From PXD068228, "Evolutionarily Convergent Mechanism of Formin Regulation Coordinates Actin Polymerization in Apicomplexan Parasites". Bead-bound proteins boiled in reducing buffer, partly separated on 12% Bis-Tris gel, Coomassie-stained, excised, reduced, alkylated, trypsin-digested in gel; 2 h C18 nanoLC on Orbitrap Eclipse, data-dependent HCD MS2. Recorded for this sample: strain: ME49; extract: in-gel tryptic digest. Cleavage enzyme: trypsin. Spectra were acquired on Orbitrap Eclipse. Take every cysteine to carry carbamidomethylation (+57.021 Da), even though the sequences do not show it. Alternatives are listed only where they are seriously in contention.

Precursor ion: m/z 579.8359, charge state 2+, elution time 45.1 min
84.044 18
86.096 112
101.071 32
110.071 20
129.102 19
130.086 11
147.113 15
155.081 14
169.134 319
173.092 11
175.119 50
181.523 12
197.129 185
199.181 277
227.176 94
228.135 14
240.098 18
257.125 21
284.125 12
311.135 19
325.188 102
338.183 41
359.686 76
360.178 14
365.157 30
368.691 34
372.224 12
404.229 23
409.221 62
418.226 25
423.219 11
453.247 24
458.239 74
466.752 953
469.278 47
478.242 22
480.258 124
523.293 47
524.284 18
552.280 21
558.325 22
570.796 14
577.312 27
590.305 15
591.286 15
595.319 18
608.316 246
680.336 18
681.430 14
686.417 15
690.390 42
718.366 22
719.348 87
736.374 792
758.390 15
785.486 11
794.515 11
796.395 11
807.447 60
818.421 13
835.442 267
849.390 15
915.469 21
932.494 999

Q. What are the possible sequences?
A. LLPVQQAAYR
Reliability: confident, 99%

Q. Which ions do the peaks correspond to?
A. 175.119 [y1], 338.183 [y2], 409.221 [y3], 480.258 [y4], 608.316 [y5], 736.374 [y6], 368.691 [y6++], 835.442 [y7], 418.226 [y7++], 932.494 [y8], 466.752 [y8++], 523.293 [y9++], 227.176 [b2], 591.286 [y5-NH3], 719.348 [y6-NH3], 360.178 [y6-NH3++], 818.421 [y7-NH3], 915.469 [y8-NH3], 458.239 [y8-NH3++], 199.181 [a2], 169.134 [int PV-CO], 197.129 [int PV], 228.135 [int VQ], 257.125 [int QQ], 325.188 [int PVQ], 453.247 [int PVQQ], 524.284 [int PVQQA], 595.319 [int PVQQAA], 84.044 [immonium Q-NH3], 86.096 [immonium L/I], 101.071 [immonium Q]

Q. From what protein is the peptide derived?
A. DEAD/DEAH box helicase domain-containing protein (TGME49_309570, A0A125YHN4), residues 138 to 147.

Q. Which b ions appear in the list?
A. b2.

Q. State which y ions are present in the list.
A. y1, y2, y3, y4, y5, y6, y7, y8 and y9.

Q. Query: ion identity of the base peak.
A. The peak at m/z 932.494 belongs to y8, i.e. the last 8 residues (PVQQAAYR), charge 1+.